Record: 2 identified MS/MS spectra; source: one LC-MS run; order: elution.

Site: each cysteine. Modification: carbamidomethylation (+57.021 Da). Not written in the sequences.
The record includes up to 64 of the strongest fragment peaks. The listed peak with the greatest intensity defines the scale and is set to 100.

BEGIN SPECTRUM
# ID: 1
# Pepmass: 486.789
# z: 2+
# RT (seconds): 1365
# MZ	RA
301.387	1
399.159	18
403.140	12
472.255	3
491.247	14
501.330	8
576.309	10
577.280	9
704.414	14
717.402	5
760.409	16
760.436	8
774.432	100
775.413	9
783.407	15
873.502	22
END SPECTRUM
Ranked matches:
1) VVGSELIQK | 90%
Explained intensity: 52%
Bond coverage: 4 of 8
Neutral mass: 971.563 Da
Order not fixed by the main ion series: S4-E5, L6-K9
Explained peaks: y4 501.330 | y6 717.402 | y7 774.432 | y8 873.502

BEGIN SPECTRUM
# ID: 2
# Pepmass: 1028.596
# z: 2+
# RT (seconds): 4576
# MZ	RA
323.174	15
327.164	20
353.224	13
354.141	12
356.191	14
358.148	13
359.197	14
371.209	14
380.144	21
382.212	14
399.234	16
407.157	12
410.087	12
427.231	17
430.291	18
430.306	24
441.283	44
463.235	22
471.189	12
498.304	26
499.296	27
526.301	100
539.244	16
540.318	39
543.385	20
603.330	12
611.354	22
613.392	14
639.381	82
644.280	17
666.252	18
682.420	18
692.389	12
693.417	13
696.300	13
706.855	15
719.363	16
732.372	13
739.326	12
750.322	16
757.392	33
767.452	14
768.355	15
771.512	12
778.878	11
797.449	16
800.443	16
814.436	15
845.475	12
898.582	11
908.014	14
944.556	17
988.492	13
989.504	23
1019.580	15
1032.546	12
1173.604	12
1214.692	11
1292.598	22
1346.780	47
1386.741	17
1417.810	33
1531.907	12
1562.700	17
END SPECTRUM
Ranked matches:
1) AVAGAGVLAGYDQLQVILLGK | 90%
Explained intensity: 34%
Bond coverage: 9 of 20
Neutral mass: 2055.177 Da
Order not fixed by the main ion series: A1-A3, G4-G6, Y11-Q13, L14-V16, L18-K21
Explained peaks: y4 430.306 | y5 543.385 | y12 1346.780 | y13 1417.810 | y18²⁺ 908.014 | b6 427.231 | b7 526.301 | b8 639.381 | b10 767.452 | b13 1173.604 | a6 399.234 | a7 498.304 | prec-H2O²⁺ 1019.580 | internal YDQ 407.157

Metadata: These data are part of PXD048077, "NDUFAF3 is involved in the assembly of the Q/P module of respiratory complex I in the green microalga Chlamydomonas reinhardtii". The sample comes from Chlamydomonas reinhardtii. Sample conditions: material: purified mitochondria; extract: immunoprecipitation eluate. Proteolysis was carried out with trypsin. Spectra from Q Exactive.